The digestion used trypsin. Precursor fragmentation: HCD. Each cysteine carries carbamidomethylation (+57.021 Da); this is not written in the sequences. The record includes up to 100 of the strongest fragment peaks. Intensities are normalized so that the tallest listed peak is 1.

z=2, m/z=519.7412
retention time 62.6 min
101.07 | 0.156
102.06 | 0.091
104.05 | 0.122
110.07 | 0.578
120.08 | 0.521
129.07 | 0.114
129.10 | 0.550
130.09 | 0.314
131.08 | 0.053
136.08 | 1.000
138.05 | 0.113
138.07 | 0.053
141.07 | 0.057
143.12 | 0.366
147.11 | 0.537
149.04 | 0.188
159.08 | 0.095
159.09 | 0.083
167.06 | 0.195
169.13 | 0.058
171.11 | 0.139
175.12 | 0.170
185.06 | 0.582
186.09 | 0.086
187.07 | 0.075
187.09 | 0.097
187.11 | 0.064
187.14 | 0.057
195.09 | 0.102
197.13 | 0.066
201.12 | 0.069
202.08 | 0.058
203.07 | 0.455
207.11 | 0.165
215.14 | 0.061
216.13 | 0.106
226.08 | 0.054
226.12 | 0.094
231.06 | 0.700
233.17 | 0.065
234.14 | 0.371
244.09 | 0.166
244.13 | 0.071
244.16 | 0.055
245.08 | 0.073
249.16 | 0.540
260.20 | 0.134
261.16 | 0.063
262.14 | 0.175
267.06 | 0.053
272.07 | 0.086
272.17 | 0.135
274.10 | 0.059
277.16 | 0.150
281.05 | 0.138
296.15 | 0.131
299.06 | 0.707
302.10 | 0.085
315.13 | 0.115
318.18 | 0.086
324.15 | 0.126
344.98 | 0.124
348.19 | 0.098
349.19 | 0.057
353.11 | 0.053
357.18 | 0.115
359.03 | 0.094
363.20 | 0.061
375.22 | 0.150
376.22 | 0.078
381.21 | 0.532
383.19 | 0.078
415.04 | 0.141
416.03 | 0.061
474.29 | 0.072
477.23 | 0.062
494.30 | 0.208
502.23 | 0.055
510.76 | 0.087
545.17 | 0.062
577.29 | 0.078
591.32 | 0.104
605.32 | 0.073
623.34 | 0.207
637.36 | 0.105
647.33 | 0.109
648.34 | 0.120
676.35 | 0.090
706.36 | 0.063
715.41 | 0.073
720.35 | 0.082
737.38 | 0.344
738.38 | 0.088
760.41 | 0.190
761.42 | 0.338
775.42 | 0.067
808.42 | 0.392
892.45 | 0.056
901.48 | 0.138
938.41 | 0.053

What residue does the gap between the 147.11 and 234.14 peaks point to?
Between the peaks lies a gap of 87.03, matching serine (S), for which the residue mass is 87.03.

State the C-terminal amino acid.
Lysine, K.

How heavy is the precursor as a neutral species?
M = (m/z − 1.00728) × 2 = 1037.468 Da.

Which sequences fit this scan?
DDANEIFSK
P(correct): 0.99
Alternatives: none

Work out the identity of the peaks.
y1 = 147.11; y2 = 234.14; y3 = 381.21; y4 = 494.30; y5 = 623.34; y6 = 737.38; y7 = 808.42; b2 = 231.06; b3 = 302.10; y1-H2O = 129.10; y1-NH3 = 130.09; y2-H2O = 216.13; y3-H2O = 363.20; y5-H2O = 605.32; y6-NH3 = 720.35; a2 = 203.07; a3 = 274.10; int(ANE) = 315.13; int(IFS) = 348.19; int(NEI) = 357.18; int(EIFS) = 477.23; immonium E = 102.06; immonium F = 120.08